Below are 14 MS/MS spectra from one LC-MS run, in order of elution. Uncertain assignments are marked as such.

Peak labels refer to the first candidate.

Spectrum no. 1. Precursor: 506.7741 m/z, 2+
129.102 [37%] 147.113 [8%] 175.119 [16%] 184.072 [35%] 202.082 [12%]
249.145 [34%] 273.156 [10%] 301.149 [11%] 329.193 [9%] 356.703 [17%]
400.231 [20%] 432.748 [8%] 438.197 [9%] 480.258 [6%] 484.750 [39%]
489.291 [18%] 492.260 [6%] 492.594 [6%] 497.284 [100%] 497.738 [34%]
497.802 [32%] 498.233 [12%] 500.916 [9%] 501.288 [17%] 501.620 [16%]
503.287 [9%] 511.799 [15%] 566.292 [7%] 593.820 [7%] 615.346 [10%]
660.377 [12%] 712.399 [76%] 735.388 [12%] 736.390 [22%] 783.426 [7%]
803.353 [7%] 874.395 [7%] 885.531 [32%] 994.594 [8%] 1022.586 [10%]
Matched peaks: 147.113 -> y1 +K, 615.346 -> y6, 712.399 -> y7 +P, 356.703 -> y7++, 202.082 -> b2 +(carb)-SA, 301.149 -> b3 +V, 129.102 -> y1-H2O, 432.748 -> y9-H2O++, 184.072 -> b2-H2O, 273.156 -> a3, 438.197 -> internal-PPGAD, 566.292 -> internal-PPGADK
Peptide: (carb)-SAVPPGADKK
Certainty: 35%

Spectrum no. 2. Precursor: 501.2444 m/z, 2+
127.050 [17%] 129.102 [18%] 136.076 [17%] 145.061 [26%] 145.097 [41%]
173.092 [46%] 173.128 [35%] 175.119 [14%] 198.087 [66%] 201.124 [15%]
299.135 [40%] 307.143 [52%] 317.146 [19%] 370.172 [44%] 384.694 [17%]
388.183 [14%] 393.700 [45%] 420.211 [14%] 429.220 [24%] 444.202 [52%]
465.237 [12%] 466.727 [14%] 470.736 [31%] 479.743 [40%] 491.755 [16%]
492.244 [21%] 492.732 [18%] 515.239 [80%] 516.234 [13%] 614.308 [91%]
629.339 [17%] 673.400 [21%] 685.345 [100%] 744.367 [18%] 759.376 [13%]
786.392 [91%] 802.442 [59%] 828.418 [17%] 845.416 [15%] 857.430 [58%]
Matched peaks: 307.143 -> y2 +C(cam)K, 444.202 -> y3 +H, 515.239 -> y4 +A, 614.308 -> y5 +V, 685.345 -> y6 +A, 786.392 -> y7 +T, 393.700 -> y7++, 857.430 -> y8 +A, 429.220 -> y8++, 145.061 -> b1 +(carb)-T, 317.146 -> b3 +AT, 388.183 -> b4 +A, 129.102 -> y1-H2O, 384.694 -> y7-H2O++, 420.211 -> y8-H2O++, 198.087 -> b2-H2O, 299.135 -> b3-H2O, 370.172 -> b4-H2O, 492.244 -> parent-H2O++, 492.732 -> parent-NH3++, 145.097 -> internal-AT-CO, 173.092 -> internal-AT
Peptide: (carb)-TATAVAHC(cam)K
Certainty: 90%
Modifications: carbamylation on the N-terminus and carbamidomethylation on C8
Theoretical neutral mass: 1000.4760 Da
Precursor error: -1.8 ppm
Share of listed intensity explained: 72%
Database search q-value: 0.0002
Stretches of unproven order: C8-K9

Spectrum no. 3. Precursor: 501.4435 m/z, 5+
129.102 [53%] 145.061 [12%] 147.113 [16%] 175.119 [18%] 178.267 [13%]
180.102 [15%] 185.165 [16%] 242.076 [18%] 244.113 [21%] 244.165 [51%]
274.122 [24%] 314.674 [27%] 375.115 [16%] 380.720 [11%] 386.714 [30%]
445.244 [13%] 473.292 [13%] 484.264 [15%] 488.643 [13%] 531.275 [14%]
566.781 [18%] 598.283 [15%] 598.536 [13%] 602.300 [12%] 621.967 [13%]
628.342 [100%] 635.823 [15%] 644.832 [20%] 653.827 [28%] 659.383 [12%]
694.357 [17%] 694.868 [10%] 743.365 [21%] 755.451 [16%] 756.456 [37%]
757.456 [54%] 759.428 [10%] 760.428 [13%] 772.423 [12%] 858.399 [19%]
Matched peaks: 175.119 -> y1 +R, 659.383 -> y6, 760.428 -> y7 +T, 380.720 -> y7++, 445.244 -> y8++ +E, 566.781 -> y11++ +AGD, 602.300 -> y12++ +A, 694.868 -> y14++ +GK
Peptide: LM(ox)ELHGEGGSSGKAAGDETGAKVER picked at isotope +1
Certainty: 90%
Modifications: oxidation on M2
Theoretical neutral mass: 2501.1816 Da
Share of listed intensity explained: 13%
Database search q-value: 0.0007
Stretches of unproven order: L1-S11, G12-K13, A15-D17, G20-E24

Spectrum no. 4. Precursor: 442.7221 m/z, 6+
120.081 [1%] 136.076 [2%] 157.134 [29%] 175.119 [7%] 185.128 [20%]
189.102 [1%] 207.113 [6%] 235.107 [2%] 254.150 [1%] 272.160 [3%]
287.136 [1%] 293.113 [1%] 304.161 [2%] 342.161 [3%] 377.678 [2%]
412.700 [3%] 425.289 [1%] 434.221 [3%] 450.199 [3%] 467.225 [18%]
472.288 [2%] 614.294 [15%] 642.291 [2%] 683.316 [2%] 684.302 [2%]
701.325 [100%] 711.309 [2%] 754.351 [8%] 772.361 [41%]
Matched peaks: 175.119 -> y1 +R, 304.161 -> y2 +E, 467.225 -> y3 +Y, 614.294 -> y4 +F, 701.325 -> y5 +S, 772.361 -> y6 +A, 185.128 -> b2 +LA, 287.136 -> y2-NH3, 450.199 -> y3-NH3, 683.316 -> y5-H2O, 684.302 -> y5-NH3, 342.161 -> y5-H2O++, 754.351 -> y6-H2O, 377.678 -> y6-H2O++, 434.221 -> y7-H2O++, 157.134 -> a2, 207.113 -> internal-AY-CO, 235.107 -> internal-AY, 254.150 -> internal-LAS-H2O, 272.160 -> internal-LAS, 293.113 -> internal-YE, 120.081 -> F immonium, 136.076 -> Y immonium
Peptide: LAEMPADSGYPAYLGARLASFYER picked at isotope +3
Certainty: 90%
Modifications: none
Theoretical neutral mass: 2647.2741 Da
Share of listed intensity explained: 96%
Stretches of unproven order: L1-A2, E3-L18

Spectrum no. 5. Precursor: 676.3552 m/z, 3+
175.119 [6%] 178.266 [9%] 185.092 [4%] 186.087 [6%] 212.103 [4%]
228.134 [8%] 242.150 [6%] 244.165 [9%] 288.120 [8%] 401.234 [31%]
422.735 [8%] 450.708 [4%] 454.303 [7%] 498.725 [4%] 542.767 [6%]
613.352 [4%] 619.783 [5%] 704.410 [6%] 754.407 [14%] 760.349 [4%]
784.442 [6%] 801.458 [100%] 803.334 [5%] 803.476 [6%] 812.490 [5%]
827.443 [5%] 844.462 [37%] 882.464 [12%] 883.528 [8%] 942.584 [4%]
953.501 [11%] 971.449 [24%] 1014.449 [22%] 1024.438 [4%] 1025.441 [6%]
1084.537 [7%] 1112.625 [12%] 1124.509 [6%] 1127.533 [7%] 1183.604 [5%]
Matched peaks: no ion series assigned
Peptide: no reliable match

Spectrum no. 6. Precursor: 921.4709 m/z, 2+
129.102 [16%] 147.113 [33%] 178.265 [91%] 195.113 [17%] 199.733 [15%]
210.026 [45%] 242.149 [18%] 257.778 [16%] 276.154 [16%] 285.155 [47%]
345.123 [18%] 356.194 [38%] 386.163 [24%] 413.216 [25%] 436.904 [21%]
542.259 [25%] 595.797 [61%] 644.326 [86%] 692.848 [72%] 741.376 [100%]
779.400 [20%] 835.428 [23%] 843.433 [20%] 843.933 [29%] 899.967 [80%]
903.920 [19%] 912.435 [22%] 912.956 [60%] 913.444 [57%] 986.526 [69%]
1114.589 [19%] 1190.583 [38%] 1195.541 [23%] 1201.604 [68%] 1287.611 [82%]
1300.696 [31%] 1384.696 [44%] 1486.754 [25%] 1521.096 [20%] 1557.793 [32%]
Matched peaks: 147.113 -> y1 +K, 276.154 -> y2 +E, 986.526 -> y8, 1114.589 -> y9 +Q, 1300.696 -> y11 +VS, 1486.754 -> y13 +GE, 1557.793 -> y14 +A, 779.400 -> y14++, 843.433 -> y15++ +Q, 285.155 -> b2 +(carb)-IQ, 356.194 -> b3 +A, 413.216 -> b4 +G, 542.259 -> b5 +E, 129.102 -> a1, 912.956 -> parent-NH3++, 843.933 -> y15++ iso1
Peptide: (carb)-IQAGEVSQPSREQLEK
Certainty: 90%
Modifications: carbamylation on the N-terminus
Theoretical neutral mass: 1840.9279 Da
Precursor error: -0.4 ppm
Share of listed intensity explained: 32%
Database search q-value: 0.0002
Stretches of unproven order: V6-S7, P9-L14

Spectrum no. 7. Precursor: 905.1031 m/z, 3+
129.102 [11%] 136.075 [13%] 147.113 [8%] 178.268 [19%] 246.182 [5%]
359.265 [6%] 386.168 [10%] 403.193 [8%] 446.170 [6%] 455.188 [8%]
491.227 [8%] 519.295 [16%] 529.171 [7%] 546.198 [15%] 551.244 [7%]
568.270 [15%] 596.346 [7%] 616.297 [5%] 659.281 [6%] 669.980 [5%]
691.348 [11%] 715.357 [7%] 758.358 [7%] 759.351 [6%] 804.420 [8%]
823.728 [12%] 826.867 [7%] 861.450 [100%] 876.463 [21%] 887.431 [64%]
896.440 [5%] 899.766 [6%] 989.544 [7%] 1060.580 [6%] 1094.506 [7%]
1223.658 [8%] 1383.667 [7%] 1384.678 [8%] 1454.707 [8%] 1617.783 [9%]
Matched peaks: 147.113 -> y1 +K, 691.348 -> y6, 876.463 -> y8 +GK, 989.544 -> y9 +I, 1060.580 -> y10 +A, 1223.658 -> y11 +Y, 1383.667 -> y12 +C(cam), 1454.707 -> y13 +A, 1617.783 -> y14 +Y, 491.227 -> b9++, 1094.506 -> b10 +L, 129.102 -> y1-H2O, 136.075 -> Y immonium, 1384.678 -> y12 iso1
Peptide: KDHGDVSNQLYAC(cam)YAIGKDVQAMK picked at isotope +2
Certainty: 90%
Modifications: carbamidomethylation on C13
Theoretical neutral mass: 2710.2843 Da
Share of listed intensity explained: 26%
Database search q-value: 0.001
Stretches of unproven order: K1-Q9, G17-K18, D19-M23

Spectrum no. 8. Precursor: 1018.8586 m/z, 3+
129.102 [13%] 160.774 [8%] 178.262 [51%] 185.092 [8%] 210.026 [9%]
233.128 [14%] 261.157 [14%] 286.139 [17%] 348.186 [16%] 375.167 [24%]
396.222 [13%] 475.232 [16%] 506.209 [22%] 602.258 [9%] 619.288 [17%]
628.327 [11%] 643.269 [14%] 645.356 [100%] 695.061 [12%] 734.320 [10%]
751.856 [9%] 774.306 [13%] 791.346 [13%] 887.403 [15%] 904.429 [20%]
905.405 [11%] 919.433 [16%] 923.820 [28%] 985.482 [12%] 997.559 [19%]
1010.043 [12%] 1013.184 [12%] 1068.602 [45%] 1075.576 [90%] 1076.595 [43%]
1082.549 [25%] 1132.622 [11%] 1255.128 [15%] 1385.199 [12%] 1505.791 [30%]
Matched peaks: 261.157 -> y2 +NK, 348.186 -> y3 +S, 645.356 -> y6 +PSI, 1068.602 -> y10, 1075.576 -> y21++, 286.139 -> b3 +GLD, 791.346 -> b7, 904.429 -> b8 +L, 129.102 -> y1-H2O, 628.327 -> y6-NH3, 643.269 -> b6-NH3, 774.306 -> b7-NH3, 887.403 -> b8-NH3, 185.092 -> internal-PS, 375.167 -> internal-PYN, 506.209 -> internal-PYNM, 619.288 -> internal-PYNML
Peptide: GLDPYNMLPPKAASGTKEDPNLVPSISNK picked at isotope +1
Certainty: 90%
Modifications: none
Theoretical neutral mass: 3052.5539 Da
Share of listed intensity explained: 53%
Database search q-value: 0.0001
Stretches of unproven order: G1-D3, P4-M7, P9-D19, P20-V23, P24-I26, N28-K29

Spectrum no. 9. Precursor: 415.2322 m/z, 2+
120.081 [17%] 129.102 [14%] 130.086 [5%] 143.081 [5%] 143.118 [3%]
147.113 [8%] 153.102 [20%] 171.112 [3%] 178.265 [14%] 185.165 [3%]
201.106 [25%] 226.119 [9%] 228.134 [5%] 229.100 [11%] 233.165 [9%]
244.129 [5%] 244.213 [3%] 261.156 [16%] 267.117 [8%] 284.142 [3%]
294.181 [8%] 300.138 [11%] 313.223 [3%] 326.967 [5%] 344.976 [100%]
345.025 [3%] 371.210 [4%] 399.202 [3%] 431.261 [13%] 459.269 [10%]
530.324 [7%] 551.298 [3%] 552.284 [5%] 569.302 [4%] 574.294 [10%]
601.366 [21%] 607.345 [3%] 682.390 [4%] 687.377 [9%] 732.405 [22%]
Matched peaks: 147.113 -> y1 +K, 261.156 -> y2 +N, 431.261 -> y4 +GL, 530.324 -> y5 +V, 601.366 -> y6 +A, 732.405 -> y7 +M, 229.100 -> b2 +PM, 300.138 -> b3 +A, 399.202 -> b4 +V, 129.102 -> y1-H2O, 130.086 -> y1-NH3, 244.129 -> y2-NH3, 551.298 -> b6-H2O, 201.106 -> a2, 371.210 -> a4, 228.134 -> internal-AVG
Peptide: PMAVGLNK
Certainty: 99%
Modifications: none
Theoretical neutral mass: 828.4528 Da
Precursor error: -3.5 ppm
Share of listed intensity explained: 40%
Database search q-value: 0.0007
Stretches of unproven order: G5-L6

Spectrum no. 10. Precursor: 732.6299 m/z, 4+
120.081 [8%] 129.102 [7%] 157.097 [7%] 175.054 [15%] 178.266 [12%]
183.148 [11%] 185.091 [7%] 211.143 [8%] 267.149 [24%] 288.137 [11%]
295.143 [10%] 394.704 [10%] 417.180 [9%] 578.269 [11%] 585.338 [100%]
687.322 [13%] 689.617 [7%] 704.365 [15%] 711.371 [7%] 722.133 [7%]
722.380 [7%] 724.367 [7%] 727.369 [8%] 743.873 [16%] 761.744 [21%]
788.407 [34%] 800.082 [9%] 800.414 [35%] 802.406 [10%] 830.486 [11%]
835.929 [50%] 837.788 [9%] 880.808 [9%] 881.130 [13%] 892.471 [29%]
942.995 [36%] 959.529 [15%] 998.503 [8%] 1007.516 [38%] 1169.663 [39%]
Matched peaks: 578.269 -> y6, 788.407 -> y8 +PI, 394.704 -> y8++, 802.406 -> y17++, 761.744 -> y23+++, 800.082 -> y24+++ +D, 837.788 -> y25+++ +I, 880.808 -> y26+++ +E, 175.054 -> b1 +(carb)-M, 288.137 -> b2 +L, 417.180 -> b3 +E, 998.503 -> b8, 722.380 -> b12-H2O++
Peptide: (carb)-MLEIDPQKVNIHGGAVSLGHPIGMSGAR
Certainty: 40%

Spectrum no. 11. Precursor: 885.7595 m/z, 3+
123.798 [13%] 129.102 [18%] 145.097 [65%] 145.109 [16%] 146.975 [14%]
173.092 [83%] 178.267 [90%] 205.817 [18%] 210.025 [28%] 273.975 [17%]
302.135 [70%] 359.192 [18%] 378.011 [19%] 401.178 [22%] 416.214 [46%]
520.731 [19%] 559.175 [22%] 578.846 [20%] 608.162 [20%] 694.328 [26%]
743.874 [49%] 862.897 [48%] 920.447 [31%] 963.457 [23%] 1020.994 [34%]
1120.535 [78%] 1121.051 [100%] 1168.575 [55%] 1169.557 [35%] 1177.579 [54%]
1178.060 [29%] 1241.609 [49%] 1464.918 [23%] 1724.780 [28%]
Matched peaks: 359.192 -> y3 +PDK, 416.214 -> y4 +G, 694.328 -> y6 +MF, 1168.575 -> y10, 963.457 -> y16++, 1121.051 -> y19++ +SLD, 1177.579 -> y20++ +L, 173.092 -> b2 +TA, 302.135 -> b3 +E, 1120.535 -> b19++, 129.102 -> y1-H2O, 145.097 -> a2
Peptide: TAELSLDQ(deam)FHDKTPYTIMFGPDK
Certainty: 50%
Close rivals: TAELSLDQFHDKTPYTIMFGPDK picked at isotope +1 (15%)

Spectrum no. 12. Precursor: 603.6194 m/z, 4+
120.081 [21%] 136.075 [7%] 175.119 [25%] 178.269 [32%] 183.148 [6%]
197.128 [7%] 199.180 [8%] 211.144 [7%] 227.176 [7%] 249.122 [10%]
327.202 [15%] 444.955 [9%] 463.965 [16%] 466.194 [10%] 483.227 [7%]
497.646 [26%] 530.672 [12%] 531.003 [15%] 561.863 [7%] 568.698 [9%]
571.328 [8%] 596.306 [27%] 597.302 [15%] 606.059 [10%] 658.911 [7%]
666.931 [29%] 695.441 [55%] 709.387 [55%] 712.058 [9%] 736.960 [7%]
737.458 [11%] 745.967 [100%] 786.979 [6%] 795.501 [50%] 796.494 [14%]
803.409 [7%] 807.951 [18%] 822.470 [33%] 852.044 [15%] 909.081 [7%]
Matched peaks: 175.119 -> y1 +R, 561.863 -> y9++, 666.931 -> y11++ +PL, 444.955 -> y11+++, 695.441 -> y12++ +G, 463.965 -> y12+++, 745.967 -> y13++ +T, 497.646 -> y13+++, 795.501 -> y14++ +V, 530.672 -> y14+++, 852.044 -> y15++ +L, 606.059 -> y16+++ +L, 596.306 -> b6, 709.387 -> b7 +L, 822.470 -> b8 +L, 736.960 -> y13-H2O++, 737.458 -> y13-NH3++, 786.979 -> y14-NH3++, 466.194 -> b5-NH3, 183.148 -> internal-PL-CO, 197.128 -> internal-VP, 199.180 -> internal-LL-CO, 211.144 -> internal-PL, 227.176 -> internal-LL, 327.202 -> internal-VIN, 531.003 -> y14+++ iso1
Peptide: QLD(-h2o)SGLLLVTGPLVINRVPLRR
Certainty: 20%
Close rivals: QLDS(-h2o)GLLLVTGPLVINRVPLRR (20%)

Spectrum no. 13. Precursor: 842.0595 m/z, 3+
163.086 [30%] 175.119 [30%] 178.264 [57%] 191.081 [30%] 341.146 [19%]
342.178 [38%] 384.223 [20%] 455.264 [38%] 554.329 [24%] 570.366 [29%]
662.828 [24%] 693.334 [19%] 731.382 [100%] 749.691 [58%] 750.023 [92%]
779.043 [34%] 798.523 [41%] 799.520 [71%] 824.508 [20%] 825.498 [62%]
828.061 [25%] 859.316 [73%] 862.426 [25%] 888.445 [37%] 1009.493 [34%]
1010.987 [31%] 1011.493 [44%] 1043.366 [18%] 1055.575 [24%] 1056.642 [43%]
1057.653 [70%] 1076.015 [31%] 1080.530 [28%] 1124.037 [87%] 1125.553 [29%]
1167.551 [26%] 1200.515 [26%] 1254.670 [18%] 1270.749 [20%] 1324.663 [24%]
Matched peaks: 175.119 -> y1 +R, 731.382 -> y7, 862.426 -> y8 +M, 1009.493 -> y9 +F, 1080.530 -> y10 +A, 1324.663 -> y12 +PF, 662.828 -> y12++, 888.445 -> y16++, 1010.987 -> y18++ +NM, 1124.037 -> y20++ +PE, 749.691 -> y20+++, 1167.551 -> y21++ +S, 191.081 -> b1 +(carb)-F, 1200.515 -> b10, 163.086 -> a1, 341.146 -> internal-PEN, 750.023 -> y20+++ iso1, 1011.493 -> y18++ iso1
Peptide: (carb)-FSPENMTGRHPFAFMPFSAGPR
Certainty: 40%

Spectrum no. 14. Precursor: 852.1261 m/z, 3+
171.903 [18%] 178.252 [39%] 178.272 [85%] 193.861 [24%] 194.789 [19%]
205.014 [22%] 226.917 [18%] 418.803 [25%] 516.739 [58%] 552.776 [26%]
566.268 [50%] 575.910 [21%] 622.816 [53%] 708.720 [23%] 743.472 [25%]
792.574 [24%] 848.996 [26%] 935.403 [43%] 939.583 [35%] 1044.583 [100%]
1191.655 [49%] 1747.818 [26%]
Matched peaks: 743.472 -> y7, 939.583 -> y9 +PV, 935.403 -> b7, 516.739 -> b8++ +P, 566.268 -> b9++ +V, 622.816 -> b10++ +L
Peptide: (carb)-AWRHPDEPVLLEEPVVLALAEK
Certainty: 30%

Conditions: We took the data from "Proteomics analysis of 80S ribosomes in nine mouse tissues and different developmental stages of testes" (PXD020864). Origin (species): Mus musculus. Experimental condition: material: kidney; time: adult; extract: 80S ribosome (monosome) proteins. For digestion, trypsin was used. Instrument = Orbitrap Fusion Lumos; fragmentation = HCD.